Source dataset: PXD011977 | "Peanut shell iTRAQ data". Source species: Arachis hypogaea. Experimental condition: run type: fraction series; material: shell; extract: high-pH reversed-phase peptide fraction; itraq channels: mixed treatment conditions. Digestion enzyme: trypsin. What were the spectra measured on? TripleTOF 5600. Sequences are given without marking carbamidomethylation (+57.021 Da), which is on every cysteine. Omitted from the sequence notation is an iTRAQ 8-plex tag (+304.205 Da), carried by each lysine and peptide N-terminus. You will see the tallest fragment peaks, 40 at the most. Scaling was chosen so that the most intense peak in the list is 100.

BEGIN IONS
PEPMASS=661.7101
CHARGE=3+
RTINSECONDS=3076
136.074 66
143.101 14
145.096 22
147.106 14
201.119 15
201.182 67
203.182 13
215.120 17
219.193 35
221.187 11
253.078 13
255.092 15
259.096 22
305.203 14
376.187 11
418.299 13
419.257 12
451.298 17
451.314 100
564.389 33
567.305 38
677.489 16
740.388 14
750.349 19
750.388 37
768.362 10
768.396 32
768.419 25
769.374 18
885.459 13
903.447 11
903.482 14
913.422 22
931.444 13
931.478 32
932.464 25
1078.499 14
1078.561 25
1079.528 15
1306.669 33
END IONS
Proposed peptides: {"FDNSYFVELLK": "almost certain, 99%"}
PTMs: only the fixed ones
Error: +5.6 ppm
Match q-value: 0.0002
Protein's organism: Arachis hypogaea
Ions assigned: 136.074 -> imm. Y, 376.187 -> int. FVE, 451.314 -> y1, 567.305 -> b2, 677.489 -> y3, 740.388 -> a4, 768.396 -> b4, 903.447 -> a5, 913.422 -> b5-18, 931.444 -> b5, 1078.499 -> b6